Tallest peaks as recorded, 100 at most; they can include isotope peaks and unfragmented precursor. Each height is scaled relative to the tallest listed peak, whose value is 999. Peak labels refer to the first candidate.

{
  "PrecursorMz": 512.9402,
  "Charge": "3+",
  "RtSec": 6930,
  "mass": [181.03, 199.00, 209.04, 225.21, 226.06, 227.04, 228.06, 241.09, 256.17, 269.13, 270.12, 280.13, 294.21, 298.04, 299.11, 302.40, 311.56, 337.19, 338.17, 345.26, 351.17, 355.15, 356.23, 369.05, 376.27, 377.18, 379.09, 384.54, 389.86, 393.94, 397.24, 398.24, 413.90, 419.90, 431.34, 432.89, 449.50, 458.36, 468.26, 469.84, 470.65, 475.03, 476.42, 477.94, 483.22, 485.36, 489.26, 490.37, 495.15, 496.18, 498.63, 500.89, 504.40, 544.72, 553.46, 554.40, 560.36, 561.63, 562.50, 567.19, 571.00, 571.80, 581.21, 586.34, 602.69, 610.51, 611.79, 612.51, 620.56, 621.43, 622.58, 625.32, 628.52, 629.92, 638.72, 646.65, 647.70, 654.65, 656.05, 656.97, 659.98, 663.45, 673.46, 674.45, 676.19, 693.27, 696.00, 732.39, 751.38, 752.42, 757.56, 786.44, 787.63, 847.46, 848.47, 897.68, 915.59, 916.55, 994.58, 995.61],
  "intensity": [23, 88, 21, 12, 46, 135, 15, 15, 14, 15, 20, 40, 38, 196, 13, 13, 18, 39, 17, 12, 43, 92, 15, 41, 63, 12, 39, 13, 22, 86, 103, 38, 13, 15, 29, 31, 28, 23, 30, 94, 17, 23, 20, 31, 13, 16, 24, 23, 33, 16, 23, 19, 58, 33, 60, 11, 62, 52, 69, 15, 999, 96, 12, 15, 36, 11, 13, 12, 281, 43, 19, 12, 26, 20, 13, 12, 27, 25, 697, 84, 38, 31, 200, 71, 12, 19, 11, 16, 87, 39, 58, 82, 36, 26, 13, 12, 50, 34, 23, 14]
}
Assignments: 199.00 (a2 or b4++) | 227.04 (b2) | 280.13 (b3-H2O) | 294.21 (y2) | 298.04 (b3) | 393.94 (y6++) | 397.24 (b4) | 398.24 (b4 iso1) | 431.34 (y3) | 458.36 (y7++) | 560.36 (y4) | 571.00 (y9++) | 620.56 (y10++) | 656.05 (y11++) | 673.46 (y5) | 674.45 (y5 iso1) | 751.38 (b7) | 752.42 (b7 iso1) | 786.44 (y6) | 787.63 (y6 iso1) | 915.59 (y7) | 916.55 (y7 iso1)
Leading candidate: [Delta:H(2)C(2)]-EAAVPQEIIEHFK
Reliability: fair
Observed mass: 1535.799 Da

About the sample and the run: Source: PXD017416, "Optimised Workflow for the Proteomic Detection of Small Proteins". The sample was sourced from Bacillus subtilis subsp. subtilis str. 168. The sample: strain: 168 trp+; material: cells; extract: trypsin digest; method: LTQ Orbitrap Elite, CID. Proteolytic enzyme: trypsin. Fragment ions were generated by CID. Fragments were measured at unit resolution, so match them within 0.5 m/z.